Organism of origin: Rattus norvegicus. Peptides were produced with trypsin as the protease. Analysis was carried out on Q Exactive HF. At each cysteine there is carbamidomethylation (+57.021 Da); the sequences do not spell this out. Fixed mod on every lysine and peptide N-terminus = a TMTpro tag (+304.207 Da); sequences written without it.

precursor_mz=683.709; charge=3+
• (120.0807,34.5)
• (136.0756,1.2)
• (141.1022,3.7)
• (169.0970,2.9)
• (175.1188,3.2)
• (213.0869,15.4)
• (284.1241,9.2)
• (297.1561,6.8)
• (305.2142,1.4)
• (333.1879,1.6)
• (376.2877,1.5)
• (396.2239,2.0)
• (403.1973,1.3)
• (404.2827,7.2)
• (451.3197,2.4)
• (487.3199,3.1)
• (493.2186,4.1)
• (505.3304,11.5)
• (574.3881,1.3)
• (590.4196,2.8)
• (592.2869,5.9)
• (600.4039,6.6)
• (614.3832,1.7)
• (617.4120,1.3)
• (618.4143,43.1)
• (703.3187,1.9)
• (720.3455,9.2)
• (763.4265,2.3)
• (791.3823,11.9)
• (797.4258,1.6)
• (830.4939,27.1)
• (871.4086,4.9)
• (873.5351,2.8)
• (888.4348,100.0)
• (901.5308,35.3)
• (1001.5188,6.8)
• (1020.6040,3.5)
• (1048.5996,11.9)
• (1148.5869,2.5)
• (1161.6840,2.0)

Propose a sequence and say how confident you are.
VTLPDAFLPAQVCSAR
Probability: 0.99
Alternatives: none

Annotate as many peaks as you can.
175.1188: y1, 333.1879: y3, 493.2186: y4, 592.2869: y5, 720.3455: y6, 791.3823: y7, 888.4348: y8, 1001.5188: y9, 1148.5869: y10, 404.2827: b1, 505.3304: b2, 618.4143: b3, 830.4939: b5, 901.5308: b6, 1048.5996: b7, 1161.6840: b8, 703.3187: y6-NH3, 871.4086: y8-NH3, 487.3199: b2-H2O, 600.4039: b3-H2O, 376.2877: a1, 590.4196: a3, 873.5351: a6, 1020.6040: a7, 141.1022: internal-PA-CO, 169.0970: internal-PA, 213.0869: internal-PD, 284.1241: internal-PDA, 297.1561: internal-PAQ, 396.2239: internal-PAQV, 120.0807: F immonium, 305.2142: tag ion

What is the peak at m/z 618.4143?
The m/z 618.4143 peak is b3, meaning the first 3 residues (VTL), charge 1+.

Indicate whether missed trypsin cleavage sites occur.
Missed cleavages: none.

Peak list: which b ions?
b1, b2, b3, b5, b6, b7 and b8.

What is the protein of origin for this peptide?
Autophagy-related protein 9A (Atg9a, Q5FWU3), residues 110 to 125; it is shared, with other genes numbering 1.